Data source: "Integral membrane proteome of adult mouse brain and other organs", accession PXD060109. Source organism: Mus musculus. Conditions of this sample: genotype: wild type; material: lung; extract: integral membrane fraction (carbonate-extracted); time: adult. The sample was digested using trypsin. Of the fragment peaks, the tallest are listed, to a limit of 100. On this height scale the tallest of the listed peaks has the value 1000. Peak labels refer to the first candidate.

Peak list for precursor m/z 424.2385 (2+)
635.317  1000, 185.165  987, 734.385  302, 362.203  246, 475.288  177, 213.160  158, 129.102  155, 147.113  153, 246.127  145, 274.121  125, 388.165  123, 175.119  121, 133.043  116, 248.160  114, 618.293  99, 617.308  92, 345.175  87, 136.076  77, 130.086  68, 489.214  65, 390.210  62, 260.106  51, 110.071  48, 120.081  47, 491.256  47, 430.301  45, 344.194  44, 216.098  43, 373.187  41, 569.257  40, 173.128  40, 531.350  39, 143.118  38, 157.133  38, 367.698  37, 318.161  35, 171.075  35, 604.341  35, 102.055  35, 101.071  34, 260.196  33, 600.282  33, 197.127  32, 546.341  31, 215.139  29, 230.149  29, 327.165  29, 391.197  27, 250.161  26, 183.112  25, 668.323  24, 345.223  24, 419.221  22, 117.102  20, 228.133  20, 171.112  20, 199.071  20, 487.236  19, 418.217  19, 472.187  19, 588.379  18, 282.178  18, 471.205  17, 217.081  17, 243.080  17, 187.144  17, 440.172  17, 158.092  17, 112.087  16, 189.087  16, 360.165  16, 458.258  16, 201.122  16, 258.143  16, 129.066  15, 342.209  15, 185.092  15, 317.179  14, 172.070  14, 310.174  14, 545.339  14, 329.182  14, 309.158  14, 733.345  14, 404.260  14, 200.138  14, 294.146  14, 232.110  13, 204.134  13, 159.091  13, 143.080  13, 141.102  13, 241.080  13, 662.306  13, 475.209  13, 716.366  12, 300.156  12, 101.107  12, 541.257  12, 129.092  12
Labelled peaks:
101.107,imm K
129.102,y1-H2O
130.086,y1-NH3
133.043,imm C(cam)
147.113,y1
185.165,a2
200.138,internal LN-CO
213.160,b2
216.098,internal NT
228.133,internal LN
230.149,y2-H2O
232.110,internal VC[Carbamidomethyl]-CO
246.127,internal C[Carbamidomethyl]L-CO
248.160,y2
260.106,internal VC[Carbamidomethyl]
274.121,internal C[Carbamidomethyl]L
309.158,y5-H2O(2+)
318.161,y5(2+)
329.182,internal LNT
344.194,y3-H2O
345.175,y3-NH3
362.203,y3
367.698,y6(2+)
373.187,b3
388.165,internal C[Carbamidomethyl]LN
458.258,y4-NH3
475.288,y4
487.236,internal VC[Carbamidomethyl]LN
489.214,internal C[Carbamidomethyl]LNT
617.308,y5-H2O
618.293,y5-NH3
635.317,y5
734.385,y6
Putative peptide: LVC[Carbamidomethyl]LNTK
Reliability: 0.99
Modifications: carbamidomethylation on C3
Chemical formula: C36H66N10O11S
Calculated monoisotopic mass: 846.4633 Da
Intensity explained: 73%
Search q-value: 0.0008
Taxon: Mus musculus